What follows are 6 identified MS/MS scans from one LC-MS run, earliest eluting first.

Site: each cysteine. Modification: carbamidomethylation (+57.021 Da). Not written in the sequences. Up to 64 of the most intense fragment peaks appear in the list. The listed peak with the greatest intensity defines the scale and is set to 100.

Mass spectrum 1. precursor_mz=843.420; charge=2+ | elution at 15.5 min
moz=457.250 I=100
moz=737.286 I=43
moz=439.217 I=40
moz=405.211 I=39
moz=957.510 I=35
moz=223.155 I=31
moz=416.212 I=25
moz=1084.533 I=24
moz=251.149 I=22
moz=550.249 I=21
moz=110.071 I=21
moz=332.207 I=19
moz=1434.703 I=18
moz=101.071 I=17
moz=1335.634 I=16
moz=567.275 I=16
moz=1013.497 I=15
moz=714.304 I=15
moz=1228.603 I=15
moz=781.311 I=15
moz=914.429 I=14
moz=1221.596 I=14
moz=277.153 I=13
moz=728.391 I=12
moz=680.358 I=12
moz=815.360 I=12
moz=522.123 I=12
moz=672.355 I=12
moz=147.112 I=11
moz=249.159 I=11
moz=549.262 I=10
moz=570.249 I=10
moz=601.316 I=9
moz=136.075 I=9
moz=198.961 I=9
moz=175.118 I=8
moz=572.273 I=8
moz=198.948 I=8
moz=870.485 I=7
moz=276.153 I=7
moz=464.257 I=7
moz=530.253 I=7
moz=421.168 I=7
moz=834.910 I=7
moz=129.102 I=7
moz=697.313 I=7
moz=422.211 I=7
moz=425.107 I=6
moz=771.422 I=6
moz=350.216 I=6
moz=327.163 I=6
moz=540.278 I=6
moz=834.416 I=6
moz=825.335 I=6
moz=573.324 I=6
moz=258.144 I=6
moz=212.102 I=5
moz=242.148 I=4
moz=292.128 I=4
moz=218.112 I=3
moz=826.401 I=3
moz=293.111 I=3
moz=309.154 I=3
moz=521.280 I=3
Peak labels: {"y4": 457.25, "a2": 223.16, "y10": 1084.53, "b2": 251.15, "H immonium": 110.07, "b3-H2O": 332.21, "y13": 1434.70, "y12": 1335.63, "y9": 1013.50, "b11": 1228.60, "y8": 914.43, "y11": 1221.60, "y7": 815.36, "b6": 672.36, "b5": 601.32, "y1": 175.12, "y5": 572.27, "b8": 870.49, "b4": 464.26, "precursor-NH3++ M+1": 834.91, "int(VNHA)": 422.21, "b7": 771.42, "b3": 350.22, "precursor-NH3++": 834.42, "a5": 573.32, "int(PN)": 212.10}
Rank 1: HIVNHAVVNEDPNAR via the M+1 peak [fairly confident]
Calculated monoisotopic mass: 1683.8441 Da | Protein's organism: Homo sapiens | Precursor neutral mass: 1684.825 Da (M+1 peak)

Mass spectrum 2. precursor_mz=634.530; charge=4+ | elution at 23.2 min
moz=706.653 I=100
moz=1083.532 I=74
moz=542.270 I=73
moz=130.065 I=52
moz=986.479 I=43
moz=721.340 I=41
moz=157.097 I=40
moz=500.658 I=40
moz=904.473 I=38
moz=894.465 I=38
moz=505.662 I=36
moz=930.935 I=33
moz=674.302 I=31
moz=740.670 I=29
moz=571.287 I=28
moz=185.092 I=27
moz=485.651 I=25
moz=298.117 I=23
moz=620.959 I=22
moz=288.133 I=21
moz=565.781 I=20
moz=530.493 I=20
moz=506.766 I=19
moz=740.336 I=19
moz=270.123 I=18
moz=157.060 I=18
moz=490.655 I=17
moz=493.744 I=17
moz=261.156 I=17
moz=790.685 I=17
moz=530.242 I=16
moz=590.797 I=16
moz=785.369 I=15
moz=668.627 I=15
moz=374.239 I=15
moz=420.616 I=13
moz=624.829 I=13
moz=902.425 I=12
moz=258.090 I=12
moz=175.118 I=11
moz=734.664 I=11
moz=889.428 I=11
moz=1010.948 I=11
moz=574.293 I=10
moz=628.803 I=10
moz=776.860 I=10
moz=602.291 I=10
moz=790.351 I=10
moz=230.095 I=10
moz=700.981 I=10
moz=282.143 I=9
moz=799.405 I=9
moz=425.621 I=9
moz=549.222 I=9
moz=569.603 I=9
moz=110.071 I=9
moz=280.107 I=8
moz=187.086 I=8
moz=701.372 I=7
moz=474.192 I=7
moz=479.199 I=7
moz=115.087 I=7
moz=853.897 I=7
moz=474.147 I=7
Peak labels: {"y21+++": 706.65, "y15++": 721.34, "y19++": 930.94, "y20+++": 674.30, "y22+++ M+1": 740.67, "y12++": 571.29, "b2-H2O": 298.12, "y19+++": 620.96, "a2": 288.13, "y21++++ M+1": 530.49, "y11++": 506.77, "y22+++": 740.34, "y21++++": 530.24, "y16++": 785.37, "y18++": 902.43, "y1": 175.12, "y20++": 1010.95, "y6": 574.29, "y13++": 628.80, "y16-NH3++": 776.86, "y9": 799.41, "int(PCGPH)": 549.22, "y17+++": 569.60, "H immonium": 110.07, "b8-H2O++": 474.19, "y17++": 853.90}
Rank 1: EWTPCGPHQGQDEGRGPAPGSGTR via the M+1 peak [fairly confident]
Calculated monoisotopic mass: 2533.1153 Da | Protein's organism: Homo sapiens | Precursor neutral mass: 2534.091 Da (M+1 peak)

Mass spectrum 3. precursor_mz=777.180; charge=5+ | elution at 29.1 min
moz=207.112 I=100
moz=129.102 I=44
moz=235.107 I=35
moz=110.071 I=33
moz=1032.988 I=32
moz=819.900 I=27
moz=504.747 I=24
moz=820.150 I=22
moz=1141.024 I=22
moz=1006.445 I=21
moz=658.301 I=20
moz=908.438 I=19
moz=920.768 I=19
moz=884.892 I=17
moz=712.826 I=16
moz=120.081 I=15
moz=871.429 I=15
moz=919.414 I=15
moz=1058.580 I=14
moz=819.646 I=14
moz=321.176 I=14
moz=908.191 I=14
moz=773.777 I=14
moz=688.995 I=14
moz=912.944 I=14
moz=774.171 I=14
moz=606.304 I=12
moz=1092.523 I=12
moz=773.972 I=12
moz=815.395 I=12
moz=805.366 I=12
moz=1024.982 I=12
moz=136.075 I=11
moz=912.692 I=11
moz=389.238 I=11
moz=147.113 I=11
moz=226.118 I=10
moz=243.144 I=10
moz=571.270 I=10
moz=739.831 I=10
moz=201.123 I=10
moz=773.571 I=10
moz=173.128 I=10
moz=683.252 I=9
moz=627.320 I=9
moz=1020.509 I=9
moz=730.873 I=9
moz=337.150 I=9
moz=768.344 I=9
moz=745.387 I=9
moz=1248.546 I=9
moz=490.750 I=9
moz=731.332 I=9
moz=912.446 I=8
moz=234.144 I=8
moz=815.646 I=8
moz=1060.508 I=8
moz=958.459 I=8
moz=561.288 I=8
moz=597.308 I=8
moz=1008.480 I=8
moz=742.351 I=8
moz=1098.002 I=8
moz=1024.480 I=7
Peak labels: {"a2": 207.11, "y1-H2O": 129.10, "b2": 235.11, "H immonium": 110.07, "y19++": 1032.99, "b9++": 504.75, "y21++": 1141.02, "y9": 1006.45, "y6": 658.30, "y26+++": 920.77, "y16++": 884.89, "F immonium": 120.08, "b8": 871.43, "y8": 919.41, "y3": 321.18, "precursor-NH3^5 M+1": 773.78, "y19+++": 689.00, "precursor-NH3^5 M+3": 774.17, "b17+++": 606.30, "y31+++": 1092.52, "precursor-NH3^5 M+2": 773.97, "y7": 805.37, "y19-NH3++ M+1": 1024.98, "Y immonium": 136.08, "y1": 147.11, "int(NK)": 243.14, "y5": 571.27, "int(LS)": 201.12, "precursor-NH3^5": 773.57, "int(LS-CO)": 173.13, "y11": 1248.55, "y2": 234.14, "y27+++": 958.46, "b10++": 561.29, "b9": 1008.48, "y19-NH3++": 1024.48}
Rank 1: SFENKPPAHIAASHLSEPAKPAHSQNQSNFSSYSSK via the M+1 peak [fairly confident]
Calculated monoisotopic mass: 3879.8565 Da | Protein's organism: Homo sapiens | Precursor neutral mass: 3880.864 Da (M+1 peak)

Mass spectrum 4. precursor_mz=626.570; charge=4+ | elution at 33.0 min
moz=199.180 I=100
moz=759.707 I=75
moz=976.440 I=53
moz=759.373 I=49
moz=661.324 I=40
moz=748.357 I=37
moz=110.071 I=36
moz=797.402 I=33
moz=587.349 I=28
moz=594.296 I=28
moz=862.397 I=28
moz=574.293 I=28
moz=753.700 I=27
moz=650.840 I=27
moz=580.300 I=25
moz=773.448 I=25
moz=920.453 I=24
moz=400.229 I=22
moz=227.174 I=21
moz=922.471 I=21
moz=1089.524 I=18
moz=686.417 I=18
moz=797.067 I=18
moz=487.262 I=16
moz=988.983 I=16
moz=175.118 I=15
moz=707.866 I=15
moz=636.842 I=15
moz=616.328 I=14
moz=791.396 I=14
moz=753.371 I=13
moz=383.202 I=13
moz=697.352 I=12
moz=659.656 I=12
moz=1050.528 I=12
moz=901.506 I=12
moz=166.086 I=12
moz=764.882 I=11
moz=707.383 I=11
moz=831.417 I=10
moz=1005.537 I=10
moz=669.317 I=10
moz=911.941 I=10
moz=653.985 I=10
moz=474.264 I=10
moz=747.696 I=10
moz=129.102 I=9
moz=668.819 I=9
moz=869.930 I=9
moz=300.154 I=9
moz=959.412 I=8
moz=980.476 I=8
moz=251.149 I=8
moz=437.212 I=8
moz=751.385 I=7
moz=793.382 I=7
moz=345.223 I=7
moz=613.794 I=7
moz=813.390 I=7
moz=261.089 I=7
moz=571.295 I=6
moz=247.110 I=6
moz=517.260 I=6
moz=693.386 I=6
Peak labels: {"a2": 199.18, "y20+++ M+1": 759.71, "y9": 976.44, "y20+++": 759.37, "y6": 661.32, "y7": 748.36, "H immonium": 110.07, "y21+++ M+1": 797.40, "y8": 862.40, "y5": 574.29, "y16++": 920.45, "y3": 400.23, "b2": 227.17, "y10": 1089.52, "y21+++": 797.07, "y4": 487.26, "y17++": 988.98, "y1": 175.12, "y3-NH3": 383.20, "y18+++": 697.35, "y17+++": 659.66, "b12++": 707.38, "y12-NH3++": 669.32, "y16-NH3++": 911.94, "y12-H2O++": 668.82, "y15++": 869.93, "int(LGE)": 300.15, "y9-NH3": 959.41, "y17-NH3++": 980.48, "int(LH)": 251.15, "int(GELH)": 437.21, "y11++": 613.79, "y14++": 813.39}
Rank 1: LLGELHTLRDQHLNNSSSSPQR via the M+1 peak [fairly confident]
Calculated monoisotopic mass: 2501.2735 Da | Protein's organism: Homo sapiens | Precursor neutral mass: 2502.251 Da (M+1 peak)

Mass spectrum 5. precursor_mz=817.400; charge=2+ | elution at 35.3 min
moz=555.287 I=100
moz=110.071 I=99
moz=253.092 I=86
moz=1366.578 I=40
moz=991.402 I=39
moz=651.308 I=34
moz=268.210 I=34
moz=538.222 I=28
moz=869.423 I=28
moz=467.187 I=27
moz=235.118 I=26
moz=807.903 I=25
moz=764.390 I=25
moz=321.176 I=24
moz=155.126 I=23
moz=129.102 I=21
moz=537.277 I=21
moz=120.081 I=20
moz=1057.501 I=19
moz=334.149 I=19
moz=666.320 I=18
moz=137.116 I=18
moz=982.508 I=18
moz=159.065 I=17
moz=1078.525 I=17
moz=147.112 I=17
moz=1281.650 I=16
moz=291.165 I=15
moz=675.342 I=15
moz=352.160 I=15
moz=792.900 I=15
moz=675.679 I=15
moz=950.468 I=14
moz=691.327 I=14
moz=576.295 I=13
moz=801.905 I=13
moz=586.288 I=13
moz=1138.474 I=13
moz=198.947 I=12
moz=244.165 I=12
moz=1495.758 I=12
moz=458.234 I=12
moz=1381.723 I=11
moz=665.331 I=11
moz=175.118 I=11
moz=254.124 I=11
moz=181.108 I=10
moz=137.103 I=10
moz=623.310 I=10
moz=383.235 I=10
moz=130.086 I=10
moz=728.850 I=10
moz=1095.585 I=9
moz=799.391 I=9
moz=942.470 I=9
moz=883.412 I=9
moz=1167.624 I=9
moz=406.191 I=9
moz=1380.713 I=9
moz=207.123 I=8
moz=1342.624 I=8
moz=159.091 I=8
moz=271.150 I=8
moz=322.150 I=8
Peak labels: {"y5": 555.29, "H immonium": 110.07, "b2": 253.09, "b6": 651.31, "b5": 538.22, "y7": 869.42, "b4": 467.19, "int(PH)": 235.12, "precursor-H2O++": 807.90, "b7": 764.39, "y3": 321.18, "y1-H2O": 129.10, "y5-H2O": 537.28, "b3-H2O": 334.15, "y6-NH3": 666.32, "y8": 982.51, "b9": 1078.53, "y1": 147.11, "y11": 1281.65, "b3": 352.16, "b8": 950.47, "b12-H2O++": 691.33, "y13": 1495.76, "y4": 458.23, "y12 M+1": 1381.72, "y6-H2O": 665.33, "a6": 623.31, "y1-NH3": 130.09, "y9": 1095.59, "y12": 1380.71, "int(PH-CO)": 207.12, "W immonium": 159.09, "int(PHS)": 322.15}
Rank 1: HDVDALLWQPHSSK via the M+1 peak [fairly confident]
Calculated monoisotopic mass: 1631.8056 Da | Protein's organism: Homo sapiens | Precursor neutral mass: 1632.785 Da (M+1 peak)

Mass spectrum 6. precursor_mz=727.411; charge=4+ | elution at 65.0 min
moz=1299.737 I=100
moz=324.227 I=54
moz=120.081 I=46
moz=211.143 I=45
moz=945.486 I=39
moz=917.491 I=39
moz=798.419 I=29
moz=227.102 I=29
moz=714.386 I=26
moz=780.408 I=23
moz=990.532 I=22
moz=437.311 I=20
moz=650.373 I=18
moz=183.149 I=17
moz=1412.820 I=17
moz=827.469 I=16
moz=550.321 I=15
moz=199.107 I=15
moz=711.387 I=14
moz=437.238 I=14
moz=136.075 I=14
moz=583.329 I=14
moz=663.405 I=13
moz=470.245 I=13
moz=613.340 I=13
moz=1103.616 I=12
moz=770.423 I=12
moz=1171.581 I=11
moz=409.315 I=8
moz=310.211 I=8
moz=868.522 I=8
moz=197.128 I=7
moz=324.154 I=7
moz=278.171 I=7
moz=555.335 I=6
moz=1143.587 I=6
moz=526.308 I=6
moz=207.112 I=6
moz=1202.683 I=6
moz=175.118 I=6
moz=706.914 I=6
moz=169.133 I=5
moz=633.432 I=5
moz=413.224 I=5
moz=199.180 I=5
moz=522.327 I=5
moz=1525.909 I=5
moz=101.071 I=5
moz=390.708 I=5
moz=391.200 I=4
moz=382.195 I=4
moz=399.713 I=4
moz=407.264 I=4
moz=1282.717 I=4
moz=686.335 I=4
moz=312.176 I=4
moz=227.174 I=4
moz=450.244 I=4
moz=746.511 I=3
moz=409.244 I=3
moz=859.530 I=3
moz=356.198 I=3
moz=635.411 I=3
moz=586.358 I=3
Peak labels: {"y11": 1299.74, "int(PLI)": 324.23, "F immonium": 120.08, "int(PL)": 211.14, "b8": 945.49, "a8": 917.49, "b7": 798.42, "int(PE)": 227.10, "y6": 714.39, "b7-H2O": 780.41, "y8": 990.53, "int(PLII)": 437.31, "y11++": 650.37, "int(PL-CO)": 183.15, "y12": 1412.82, "y7": 827.47, "int(PEPLI)": 550.32, "int(PE-CO)": 199.11, "b6": 711.39, "int(PEPL)": 437.24, "Y immonium": 136.08, "b5": 583.33, "int(PEPLII)": 663.41, "b4": 470.25, "y5": 613.34, "y9": 1103.62, "a7": 770.42, "b10": 1171.58, "int(IPV)": 310.21, "y15++": 868.52, "int(PV)": 197.13, "int(PEP)": 324.15, "a5": 555.34, "a10": 1143.59, "y4": 526.31, "y10": 1202.68, "y1": 175.12, "y12++": 706.91, "int(PV-CO)": 169.13, "int(PLIIPV)": 633.43, "y3": 413.22, "int(LI-CO)": 199.18, "y13": 1525.91, "Q immonium": 101.07, "b7-H2O++": 390.71, "b7-NH3++": 391.20, "b7++": 399.71, "y11-NH3": 1282.72, "y2": 312.18, "int(LI)": 227.17, "int(PVLYL)": 586.36}
Rank 1: ARQNLQSFPEPLIIPVLYLTSLTHR [confident]
Calculated monoisotopic mass: 2905.6178 Da | Protein's organism: Homo sapiens | Precursor neutral mass: 2905.615 Da

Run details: The origin of the sample is Homo sapiens. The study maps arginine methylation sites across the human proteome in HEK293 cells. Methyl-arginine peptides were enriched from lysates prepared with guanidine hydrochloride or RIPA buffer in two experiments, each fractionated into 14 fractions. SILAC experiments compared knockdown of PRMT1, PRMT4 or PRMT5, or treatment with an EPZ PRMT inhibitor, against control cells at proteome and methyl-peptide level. Experimental condition: strain: HEK293; material: cells; extract: total proteome; method: SILAC labelling; fraction: 14. Peptides were generated by digestion with trypsin. Fragmentation type: HCD.